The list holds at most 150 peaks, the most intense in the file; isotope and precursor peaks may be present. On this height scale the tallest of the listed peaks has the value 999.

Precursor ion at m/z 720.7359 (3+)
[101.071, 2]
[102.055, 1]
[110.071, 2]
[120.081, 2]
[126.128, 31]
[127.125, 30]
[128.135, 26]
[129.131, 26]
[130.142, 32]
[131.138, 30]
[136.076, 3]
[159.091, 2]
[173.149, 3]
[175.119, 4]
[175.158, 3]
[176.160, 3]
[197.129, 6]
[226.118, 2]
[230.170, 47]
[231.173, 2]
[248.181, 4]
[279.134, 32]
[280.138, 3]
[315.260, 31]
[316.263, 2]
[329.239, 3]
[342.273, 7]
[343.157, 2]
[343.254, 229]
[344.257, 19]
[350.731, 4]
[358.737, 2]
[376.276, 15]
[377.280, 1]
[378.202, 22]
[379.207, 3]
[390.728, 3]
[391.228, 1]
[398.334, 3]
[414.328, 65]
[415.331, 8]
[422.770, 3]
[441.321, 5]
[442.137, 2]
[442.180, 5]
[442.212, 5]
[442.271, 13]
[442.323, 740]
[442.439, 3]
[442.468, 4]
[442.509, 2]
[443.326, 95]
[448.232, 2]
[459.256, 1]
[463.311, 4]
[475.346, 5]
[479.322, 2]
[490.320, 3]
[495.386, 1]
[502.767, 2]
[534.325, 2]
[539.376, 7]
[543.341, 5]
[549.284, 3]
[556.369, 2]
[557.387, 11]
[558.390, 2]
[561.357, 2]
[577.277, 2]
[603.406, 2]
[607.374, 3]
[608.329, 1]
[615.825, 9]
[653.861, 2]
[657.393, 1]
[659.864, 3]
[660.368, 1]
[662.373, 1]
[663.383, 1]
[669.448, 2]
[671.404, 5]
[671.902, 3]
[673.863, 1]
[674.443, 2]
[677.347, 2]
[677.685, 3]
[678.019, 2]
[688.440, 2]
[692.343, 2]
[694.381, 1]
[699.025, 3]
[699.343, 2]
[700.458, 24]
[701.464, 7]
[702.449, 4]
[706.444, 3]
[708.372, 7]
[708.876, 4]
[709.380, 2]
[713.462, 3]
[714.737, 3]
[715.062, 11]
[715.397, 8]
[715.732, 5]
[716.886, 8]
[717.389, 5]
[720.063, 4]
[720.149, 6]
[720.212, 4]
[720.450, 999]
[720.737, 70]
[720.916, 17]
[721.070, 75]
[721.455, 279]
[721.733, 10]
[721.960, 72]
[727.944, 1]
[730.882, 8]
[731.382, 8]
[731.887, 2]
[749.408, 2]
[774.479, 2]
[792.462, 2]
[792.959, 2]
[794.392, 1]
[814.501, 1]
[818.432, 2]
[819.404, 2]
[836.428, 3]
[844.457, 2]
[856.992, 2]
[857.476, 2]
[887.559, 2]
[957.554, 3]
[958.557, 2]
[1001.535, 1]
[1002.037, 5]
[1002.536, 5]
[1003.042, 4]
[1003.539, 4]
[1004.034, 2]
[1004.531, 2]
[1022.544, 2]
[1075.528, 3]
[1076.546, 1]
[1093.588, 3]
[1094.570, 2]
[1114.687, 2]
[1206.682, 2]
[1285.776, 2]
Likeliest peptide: [TMT6plex]-K[TMT6plex]EQLQQQIEEWSR, tentative
Peak annotations: [(101.07, "imm(Q)"), (102.06, "imm(E)"), (126.13, "reporter ion"), (127.13, "reporter ion"), (128.14, "reporter ion"), (129.13, "reporter ion"), (130.14, "reporter ion"), (131.14, "reporter ion"), (159.09, "imm(W)"), (175.12, "y1"), (230.17, "intact tag"), (231.17, "intact tag iso1"), (358.74, "b2++"), (422.77, "b3++"), (448.23, "y3"), (534.33, "b5-H2O++"), (543.34, "b5++"), (577.28, "y4"), (607.37, "b6++"), (671.40, "b7++"), (671.90, "b7++ iso1"), (714.74, "precursor-H2O+++"), (715.06, "precursor-NH3+++"), (715.40, "precursor-NH3+++ iso1"), (715.73, "precursor-NH3+++ iso2"), (720.74, "precursor+++"), (721.07, "precursor+++ iso1"), (727.94, "b8++"), (792.46, "b9++"), (792.96, "b9++ iso1"), (819.40, "y6"), (856.99, "b10++"), (1075.53, "y8")]

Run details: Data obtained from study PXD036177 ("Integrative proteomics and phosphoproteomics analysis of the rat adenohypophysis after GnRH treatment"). In terms of species, the sample is from Rattus norvegicus. Sample details: material: adenohypophysis; multiplexed conditions: negative control and GnRH (gonadorelin) treated. Proteins were proteolysed with trypsin. Run on Q Exactive HF, fragmented with HCD.